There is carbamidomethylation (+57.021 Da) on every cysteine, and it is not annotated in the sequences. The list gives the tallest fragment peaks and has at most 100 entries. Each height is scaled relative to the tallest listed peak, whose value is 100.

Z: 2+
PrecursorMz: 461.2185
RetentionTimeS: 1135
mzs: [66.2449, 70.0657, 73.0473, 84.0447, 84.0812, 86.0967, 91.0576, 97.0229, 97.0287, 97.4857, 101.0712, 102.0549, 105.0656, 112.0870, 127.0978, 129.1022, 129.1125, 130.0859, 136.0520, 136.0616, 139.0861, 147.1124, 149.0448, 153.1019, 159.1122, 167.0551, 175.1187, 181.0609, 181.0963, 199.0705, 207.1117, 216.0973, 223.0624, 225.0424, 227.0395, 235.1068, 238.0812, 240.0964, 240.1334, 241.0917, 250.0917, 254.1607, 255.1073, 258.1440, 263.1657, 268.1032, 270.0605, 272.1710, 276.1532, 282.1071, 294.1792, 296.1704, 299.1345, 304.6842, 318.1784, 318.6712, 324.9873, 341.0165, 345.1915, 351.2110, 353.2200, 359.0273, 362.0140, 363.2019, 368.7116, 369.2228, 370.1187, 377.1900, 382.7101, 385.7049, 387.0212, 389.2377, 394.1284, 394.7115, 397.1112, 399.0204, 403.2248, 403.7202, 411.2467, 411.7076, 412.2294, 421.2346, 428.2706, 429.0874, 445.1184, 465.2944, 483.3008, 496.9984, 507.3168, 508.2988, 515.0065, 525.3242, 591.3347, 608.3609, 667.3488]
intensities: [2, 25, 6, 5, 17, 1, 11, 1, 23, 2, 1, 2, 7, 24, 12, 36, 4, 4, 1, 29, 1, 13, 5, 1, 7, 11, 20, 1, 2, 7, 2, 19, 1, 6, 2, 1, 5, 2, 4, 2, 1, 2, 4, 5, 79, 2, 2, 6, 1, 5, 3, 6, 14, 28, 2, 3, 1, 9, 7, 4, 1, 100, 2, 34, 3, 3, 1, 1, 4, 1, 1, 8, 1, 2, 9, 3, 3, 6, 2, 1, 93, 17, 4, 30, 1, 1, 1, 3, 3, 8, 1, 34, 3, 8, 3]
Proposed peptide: SQT(+79.97)PPRR
ID confidence: 0.70
Interpreted peaks:
412.2294	precursor-H3PO4++
263.1657	y4++
525.3242	y4
304.6842	y5-H3PO4++
70.0657	P immonium
112.0870	R-NH3 immonium
175.1187	y1
216.0973	b2
299.1345	b3-H3PO4
397.1112	b3
608.3609	y5-H3PO4
508.2988	y4-NH3
199.0705	b2-NH3
84.0447	Q-NH3 immonium
351.2110	internal-PPR
428.2706	y3
129.1125	R immonium
507.3168	y4-H2O
368.7116	y6-H3PO4++
411.2467	y3-NH3
101.0712	Q immonium

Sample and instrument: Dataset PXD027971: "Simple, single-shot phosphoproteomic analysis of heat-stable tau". Organisms in this study: Macaca mulatta and Rattus norvegicus. Recorded for this sample: material: dorsolateral prefrontal cortex; time: 28.6 years of age; age group: aged; extract: heat-stable fraction, TiO2 phosphopeptide enrichment. Proteins were subjected to digestion with trypsin. The data come from Q Exactive.